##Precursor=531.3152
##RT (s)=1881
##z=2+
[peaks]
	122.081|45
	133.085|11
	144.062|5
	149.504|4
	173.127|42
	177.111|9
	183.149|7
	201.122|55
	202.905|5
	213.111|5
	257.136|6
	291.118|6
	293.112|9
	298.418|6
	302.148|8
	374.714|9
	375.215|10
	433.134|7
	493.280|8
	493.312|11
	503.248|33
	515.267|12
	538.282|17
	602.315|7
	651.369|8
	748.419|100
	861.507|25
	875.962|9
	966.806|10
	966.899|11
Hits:
1) SLLPLYEVK, 0.99
Modifications: none; Molecular formula: C51H84N10O14; Theoretical neutral mass: 1060.6168 Da; Intensity explained: 61%; Backbone bonds with an ion: 4 of 8; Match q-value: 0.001; Source protein: PPPDE putative peptidase domain-containing protein (SS50377_23979, V6LEJ9); Organism: Spironucleus salmonicida; Observed mass: 1060.616 Da; Stretches of unproven order: S1-L2, Y6-K9
Interpreted peaks: 173.127 [a2], 201.122 [b2], 293.112 [YE internal], 374.714 [y6(2+)], 503.248 [PLYE internal], 538.282 [y4], 602.315 [PLYEV internal], 651.369 [y5], 748.419 [y6], 861.507 [y7]

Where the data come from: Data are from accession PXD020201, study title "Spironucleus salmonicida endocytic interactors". The sample under study is from Spironucleus salmonicida. Experimental condition: extract: native anti-HA co-immunoprecipitation eluate. Digestion: trypsin. MS instrument: Orbitrap Fusion Lumos.